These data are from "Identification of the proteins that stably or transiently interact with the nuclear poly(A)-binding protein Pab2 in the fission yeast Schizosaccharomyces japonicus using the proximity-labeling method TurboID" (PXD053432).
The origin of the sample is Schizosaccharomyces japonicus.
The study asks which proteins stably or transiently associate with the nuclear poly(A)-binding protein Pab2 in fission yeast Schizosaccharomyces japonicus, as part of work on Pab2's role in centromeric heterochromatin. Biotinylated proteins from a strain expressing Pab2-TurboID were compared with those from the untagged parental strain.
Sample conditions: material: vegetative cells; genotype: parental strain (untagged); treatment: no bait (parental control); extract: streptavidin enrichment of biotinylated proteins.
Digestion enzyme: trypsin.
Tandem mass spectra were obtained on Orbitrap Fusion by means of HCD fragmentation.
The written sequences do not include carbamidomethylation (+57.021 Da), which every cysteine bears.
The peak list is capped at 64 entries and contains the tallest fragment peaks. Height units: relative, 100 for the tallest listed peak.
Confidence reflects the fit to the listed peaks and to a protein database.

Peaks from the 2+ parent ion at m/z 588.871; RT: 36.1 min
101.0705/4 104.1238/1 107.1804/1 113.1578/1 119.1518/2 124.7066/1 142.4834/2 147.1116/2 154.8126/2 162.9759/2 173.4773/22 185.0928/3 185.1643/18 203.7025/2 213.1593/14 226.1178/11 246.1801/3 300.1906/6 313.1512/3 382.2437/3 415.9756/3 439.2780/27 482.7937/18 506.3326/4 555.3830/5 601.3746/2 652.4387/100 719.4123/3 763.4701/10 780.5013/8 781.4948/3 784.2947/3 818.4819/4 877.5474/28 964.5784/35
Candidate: LVSPQPPIVVK
Confidence: very strong
Chemical formula: C56H97N13O14 | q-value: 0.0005 | Source protein: Dihydroorotate dehydrogenase (quinone), mitochondrial (ura3, B6JXQ5) | Location: 294-304 | Protein's organism: Schizosaccharomyces japonicus | Order not shown by the fragments: L1-V2, I8-V9
Ion assignments: imm Q at 101.0705; y1 at 147.1116; int. SP at 185.0928; a2 at 185.1643; b2 at 213.1593; int. PQ at 226.1178; y2 at 246.1801; b3 at 300.1906; int. SPQ at 313.1512; y8²⁺ at 439.2780; y9²⁺ at 482.7937; int. PPIVV at 506.3326; y5 at 555.3830; y6 at 652.4387; b7 at 719.4123; y7-NH3 at 763.4701; y7 at 780.5013; y8 at 877.5474; y9 at 964.5784